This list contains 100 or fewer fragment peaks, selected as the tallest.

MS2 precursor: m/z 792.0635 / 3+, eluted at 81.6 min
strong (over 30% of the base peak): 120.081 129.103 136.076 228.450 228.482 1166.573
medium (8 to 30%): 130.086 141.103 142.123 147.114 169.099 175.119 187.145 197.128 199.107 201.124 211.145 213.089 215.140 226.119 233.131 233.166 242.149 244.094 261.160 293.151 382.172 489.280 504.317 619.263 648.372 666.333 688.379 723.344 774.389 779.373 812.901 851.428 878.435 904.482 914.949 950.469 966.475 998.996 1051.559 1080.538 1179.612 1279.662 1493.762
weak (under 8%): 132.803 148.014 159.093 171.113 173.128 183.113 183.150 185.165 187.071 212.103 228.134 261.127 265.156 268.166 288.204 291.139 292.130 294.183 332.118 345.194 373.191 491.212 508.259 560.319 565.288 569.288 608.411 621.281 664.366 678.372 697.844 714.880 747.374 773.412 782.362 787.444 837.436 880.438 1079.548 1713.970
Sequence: ITYPAGFMDVISIDKTGENFR [confident, 99%]
Modifications: none | Error: +0.5 ppm | Backbone bonds with an ion: 13 of 20 | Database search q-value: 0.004 | Organism: Homo sapiens | Measured neutral mass: 2373.169 Da | Peptide ends: one end was not made by the enzyme | Residues whose order the peaks leave open: I1-T2, G6-F7, D9-V10, T16-F20
Marked peaks: 120.081 [immonium F], 136.076 [immonium Y], 175.119 [y1], 187.145 [a2], 197.128 [b2-H2O], 215.140 [b2], 226.119 [int PAG], 666.333 [y18^3], 723.344 [y6], 747.374 [y13^2], 812.901 [y14^2], 851.428 [y7], 914.949 [y16^2], 950.469 [y17^2], 966.475 [y8], 998.996 [y18^2], 1079.548 [y9], 1080.538 [y19^2], 1166.573 [y10], 1279.662 [y11], 1493.762 [y13]

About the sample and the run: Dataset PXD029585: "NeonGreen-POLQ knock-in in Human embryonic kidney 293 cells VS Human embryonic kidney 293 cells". Sample from Homo sapiens. Sample details: strain: HEK-293T; material: nuclear extract; extract: mNeonGreen-Trap immunoprecipitation. The peptides result from digestion with trypsin. Mass spectrometer Orbitrap Exploris 480, fragmentation HCD.